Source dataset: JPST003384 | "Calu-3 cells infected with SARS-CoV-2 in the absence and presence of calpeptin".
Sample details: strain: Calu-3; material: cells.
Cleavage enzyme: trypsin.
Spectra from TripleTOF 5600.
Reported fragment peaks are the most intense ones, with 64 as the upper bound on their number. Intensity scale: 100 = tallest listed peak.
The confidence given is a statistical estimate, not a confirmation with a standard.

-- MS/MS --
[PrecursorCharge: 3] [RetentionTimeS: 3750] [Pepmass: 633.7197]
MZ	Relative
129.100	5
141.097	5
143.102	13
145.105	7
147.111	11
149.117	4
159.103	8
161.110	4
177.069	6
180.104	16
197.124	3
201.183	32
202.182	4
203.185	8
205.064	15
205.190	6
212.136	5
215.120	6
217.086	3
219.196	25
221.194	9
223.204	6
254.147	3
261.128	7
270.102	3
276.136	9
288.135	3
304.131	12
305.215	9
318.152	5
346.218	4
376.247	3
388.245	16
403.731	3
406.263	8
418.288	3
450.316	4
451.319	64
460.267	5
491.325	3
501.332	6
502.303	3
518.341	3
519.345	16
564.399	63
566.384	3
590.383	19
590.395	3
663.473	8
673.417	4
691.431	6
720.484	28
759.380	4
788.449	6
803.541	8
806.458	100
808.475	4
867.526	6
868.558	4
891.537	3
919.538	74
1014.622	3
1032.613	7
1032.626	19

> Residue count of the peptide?
12 residues in total.

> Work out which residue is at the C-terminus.
Lysine (K)

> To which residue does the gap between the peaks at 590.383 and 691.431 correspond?
Here the gap is 101.048, a match for threonine (T) with its residue mass of 101.048.

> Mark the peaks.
{"451.319": "y1", "564.399": "y2", "663.473": "y3", "867.526": "y5", "406.263": "b1", "519.345": "b2", "590.383": "b3", "691.431": "b4", "806.458": "b5", "919.538": "b6", "1032.626": "b7", "501.332": "b2-H2O", "673.417": "b4-H2O", "788.449": "b5-H2O", "1014.622": "b7-H2O", "177.069": "internal-M[Oxidation]G-CO", "205.064": "internal-M[Oxidation]G", "261.128": "internal-LM[Oxidation]", "304.131": "internal-M[Oxidation]GV", "305.215": "intact tag"}

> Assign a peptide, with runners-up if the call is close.
[iTRAQ8plex]-TLATDILM[Oxidation]GVLK[iTRAQ8plex], almost certain

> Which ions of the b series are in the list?
b1, b2, b3, b4, b5, b6 and b7.